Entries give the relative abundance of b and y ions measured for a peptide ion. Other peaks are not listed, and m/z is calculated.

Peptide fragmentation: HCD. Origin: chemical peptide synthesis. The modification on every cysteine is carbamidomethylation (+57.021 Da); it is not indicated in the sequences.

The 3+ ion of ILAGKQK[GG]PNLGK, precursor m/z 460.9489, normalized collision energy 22
227.175	12 "b2"
528.314	3 "y5"
542.317	6 "y9++"
577.836	100 "y10++"
634.378	32 "y11++"

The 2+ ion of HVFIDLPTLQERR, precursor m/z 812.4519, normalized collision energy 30
175.119	29 "y1"
237.135	71 "b2"
331.220	29 "y2"
384.203	14 "b3"
506.799	43 "y8++"
612.314	100 "b5"
694.388	29 "y11++"
725.398	29 "b6"
899.506	29 "y7"
1012.590	86 "y8"
1387.769	29 "y11"

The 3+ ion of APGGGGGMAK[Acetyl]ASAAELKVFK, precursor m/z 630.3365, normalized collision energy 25
147.113	17 "y1"
169.097	13 "b2"
226.119	4 "b3"
294.181	2 "y2"
413.697	30 "b10++"
417.758	4 "y7++"
449.216	11 "b11++"
453.276	2 "y8++"
492.732	4 "b12++"
496.792	15 "y9++"
532.311	4 "y10++"
617.364	4 "y11++"
634.429	4 "y5"
652.882	4 "y12++"
656.282	2 "b9"
746.913	4 "y14++"
763.471	4 "y6"
775.424	11 "y15++"
798.414	9 "b18++"
803.935	9 "y16++"
826.388	11 "b10"
832.445	33 "y17++"
834.508	17 "y7"
860.956	100 "y18++"
897.425	9 "b11"
905.545	11 "y8"
909.483	4 "y19++"
992.578	22 "y9"
1063.615	17 "y10"

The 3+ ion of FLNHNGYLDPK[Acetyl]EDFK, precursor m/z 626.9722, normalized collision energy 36
147.113	32 "y1"
261.160	3 "b2"
294.181	52 "y2"
403.208	22 "y6++"
409.208	9 "y3"
538.251	22 "y4"
626.305	8 "b5"
683.326	27 "b6"
684.328	8 "y11++"
708.356	23 "y5"
805.409	100 "y6"
846.389	31 "b7"
920.436	14 "y7"
959.473	5 "b8"
1033.520	2 "y8"
1074.500	7 "b9"